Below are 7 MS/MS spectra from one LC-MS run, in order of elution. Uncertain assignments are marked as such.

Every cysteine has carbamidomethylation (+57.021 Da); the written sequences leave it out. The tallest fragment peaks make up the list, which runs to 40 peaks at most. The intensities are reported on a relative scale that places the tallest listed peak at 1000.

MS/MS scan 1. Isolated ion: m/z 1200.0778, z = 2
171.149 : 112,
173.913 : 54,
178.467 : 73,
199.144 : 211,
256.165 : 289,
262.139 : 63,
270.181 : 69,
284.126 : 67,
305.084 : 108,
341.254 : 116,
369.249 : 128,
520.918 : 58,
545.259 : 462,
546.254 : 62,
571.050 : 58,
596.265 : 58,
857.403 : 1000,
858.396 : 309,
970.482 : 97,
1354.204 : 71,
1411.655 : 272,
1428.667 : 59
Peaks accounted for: 262.139 y2; 545.259 y5; 857.403 y8; 970.482 y9; 199.144 b2; 256.165 b3; 369.249 b4; 1428.667 b13; 171.149 a2; 341.254 a4; 270.181 int. VGI; 284.126 int. PAD; 596.265 int. PNTPAD
Proposed sequence: VVGIIECDTPDQTLPNTPADDK at M+1
Reliability: probable
Neutral mass: 2398.141 Da (M+1 peak)

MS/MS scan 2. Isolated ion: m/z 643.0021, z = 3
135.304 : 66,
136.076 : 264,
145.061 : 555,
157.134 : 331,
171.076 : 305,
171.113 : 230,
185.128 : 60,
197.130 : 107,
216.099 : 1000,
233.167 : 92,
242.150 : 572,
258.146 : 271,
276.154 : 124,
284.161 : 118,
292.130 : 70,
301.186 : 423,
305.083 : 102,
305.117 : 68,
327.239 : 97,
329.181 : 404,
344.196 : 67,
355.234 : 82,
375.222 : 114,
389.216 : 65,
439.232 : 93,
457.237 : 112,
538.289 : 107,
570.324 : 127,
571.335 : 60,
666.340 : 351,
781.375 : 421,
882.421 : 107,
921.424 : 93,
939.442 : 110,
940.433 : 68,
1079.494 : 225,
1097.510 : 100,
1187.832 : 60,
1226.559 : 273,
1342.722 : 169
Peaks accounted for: 276.154 y2; 375.222 y3; 538.289 y4; 666.340 y6; 781.375 y7; 882.421 y8; 939.442 y9; 1097.510 y11; 145.061 b2; 216.099 b3; 329.181 b4; 570.324 b7; 258.146 y2-18; 921.424 y9-18; 1079.494 y11-18; 1226.559 y12-18; 301.186 a4; 157.134 int. AI-28; 171.113 int. LG; 185.128 int. AI; 242.150 int. GAI; 292.130 int. GAY; 355.234 int. GAIL; 389.216 int. GAIF; 136.076 immonium Y
Proposed sequence: SGAILGAIFGTGTN[Deamidated]GAYVEK
Reliability: confident
Neutral mass: 1925.984 Da

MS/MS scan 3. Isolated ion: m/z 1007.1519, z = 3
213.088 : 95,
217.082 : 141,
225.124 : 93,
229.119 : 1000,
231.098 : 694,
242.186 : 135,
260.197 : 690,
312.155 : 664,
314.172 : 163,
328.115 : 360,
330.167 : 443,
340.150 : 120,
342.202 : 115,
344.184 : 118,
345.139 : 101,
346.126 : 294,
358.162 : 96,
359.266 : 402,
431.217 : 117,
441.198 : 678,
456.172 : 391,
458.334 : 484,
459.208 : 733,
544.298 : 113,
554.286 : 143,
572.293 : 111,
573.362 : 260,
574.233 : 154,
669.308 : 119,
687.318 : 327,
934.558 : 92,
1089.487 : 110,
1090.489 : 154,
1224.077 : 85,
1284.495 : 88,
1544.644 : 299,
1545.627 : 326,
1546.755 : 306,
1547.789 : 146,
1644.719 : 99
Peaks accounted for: 260.197 y2; 359.266 y3; 458.334 y4; 573.362 y5; 934.558 y8; 1224.077 y21^2; 229.119 b2; 330.167 b3; 459.208 b4; 572.293 b5; 687.318 b6; 242.186 y2-18; 312.155 b3-18; 441.198 b4-18; 554.286 b5-18; 669.308 b6-18; 431.217 a4; 544.298 a5; 213.088 int. DP; 217.082 int. DT; 231.098 int. TE; 314.172 int. VVD; 328.115 int. N[Deamidated]DP; 340.150 int. EID-18; 342.202 int. IDL; 344.184 int. TEI; 346.126 int. DTE; 358.162 int. EID
Proposed sequence: LDTEIDLSEPEN[Deamidated]DPDREDYVVDVVLK at M+1
Reliability: probable
Neutral mass: 3018.434 Da (M+1 peak)

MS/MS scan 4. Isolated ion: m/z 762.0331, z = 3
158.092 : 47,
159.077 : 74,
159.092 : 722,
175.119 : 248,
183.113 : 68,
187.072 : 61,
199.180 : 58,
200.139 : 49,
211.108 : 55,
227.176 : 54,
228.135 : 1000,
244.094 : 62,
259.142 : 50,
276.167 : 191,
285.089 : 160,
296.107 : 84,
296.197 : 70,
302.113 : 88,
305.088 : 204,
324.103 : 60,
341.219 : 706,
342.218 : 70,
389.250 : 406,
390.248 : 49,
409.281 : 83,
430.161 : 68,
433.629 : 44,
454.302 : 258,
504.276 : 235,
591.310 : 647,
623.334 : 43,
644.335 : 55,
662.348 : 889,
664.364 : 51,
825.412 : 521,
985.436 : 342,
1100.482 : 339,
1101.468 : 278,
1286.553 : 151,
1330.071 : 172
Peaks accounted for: 175.119 y1; 276.167 y2; 389.250 y3; 504.276 y4; 591.310 y5; 662.348 y6; 825.412 y7; 985.436 y8; 1286.553 y10; 228.135 b2; 341.219 b3; 454.302 b4; 158.092 y1-17; 259.142 y2-17; 644.335 y6-18; 211.108 b2-17; 200.139 a2; 159.077 int. AS; 187.072 int. DA; 199.180 int. LL-28; 227.176 int. LL; 244.094 int. DAG; 296.107 int. CY-28; 302.113 int. WD; 324.103 int. CY; 159.092 immonium W
Proposed sequence: LNLLLDAGGEWDCYASDITR at M+2
Reliability: confident
Neutral mass: 2283.077 Da (M+2 peak)

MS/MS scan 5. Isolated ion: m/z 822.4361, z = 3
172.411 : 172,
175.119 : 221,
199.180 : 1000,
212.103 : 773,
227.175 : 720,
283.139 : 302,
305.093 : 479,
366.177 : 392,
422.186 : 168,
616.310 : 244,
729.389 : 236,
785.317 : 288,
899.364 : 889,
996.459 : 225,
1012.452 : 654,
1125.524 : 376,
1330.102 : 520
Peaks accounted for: 175.119 y1; 422.186 y3; 785.317 y6; 899.364 y7; 1012.452 y8; 1125.524 y9; 227.175 b2; 729.389 b7; 199.180 a2; 212.103 int. PN; 283.139 int. PNA
Proposed sequence: IILCTGAIPNATLLLNSFESCR at M+2
Reliability: probable
Neutral mass: 2464.286 Da (M+2 peak)

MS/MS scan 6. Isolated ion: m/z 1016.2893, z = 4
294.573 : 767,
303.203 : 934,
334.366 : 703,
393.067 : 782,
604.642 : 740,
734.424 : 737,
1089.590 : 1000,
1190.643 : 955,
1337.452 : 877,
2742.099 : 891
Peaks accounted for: 303.203 y3; 734.424 y7; 1089.590 y11; 1190.643 y12
Proposed sequence: LSTAEIEAALIEHHSITEAAVVGVADELTGQAVNAFVGVK at M+2
Reliability: possible
Neutral mass: 4061.128 Da (M+2 peak)

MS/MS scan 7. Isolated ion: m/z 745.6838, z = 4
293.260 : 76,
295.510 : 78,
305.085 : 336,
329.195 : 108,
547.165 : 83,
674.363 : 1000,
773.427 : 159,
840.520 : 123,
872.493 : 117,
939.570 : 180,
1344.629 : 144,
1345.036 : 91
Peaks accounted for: 329.195 y3; 674.363 y6; 773.427 y7; 872.493 y8; 840.520 b8; 939.570 b9
Proposed sequence: KVSLADLIVLGGVAALEQASGLVVPFTPGR at M+2
Reliability: possible
Other contenders: KVSLADLIVLGGVAALEQ[Deamidated]ASGLVVPFTPGR at M+1 (unlikely)
Neutral mass: 2978.706 Da (M+2 peak)

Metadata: The sample was sourced from Sordaria macrospora. Mycelium (liquid SWG, 4 days) or ascospores (solid SWG, 9-12 days) ground in liquid nitrogen, lysed; 12% SDS-PAGE lanes cut into 6 slices, in-gel digestion, C18 STAGE tips; nanoLC C18 on Q Exactive HF, data-dependent top-10 HCD. Experimental condition: genotype: wild type; medium: SWG medium. Digested with trypsin. Acquired on Q Exactive HF with HCD.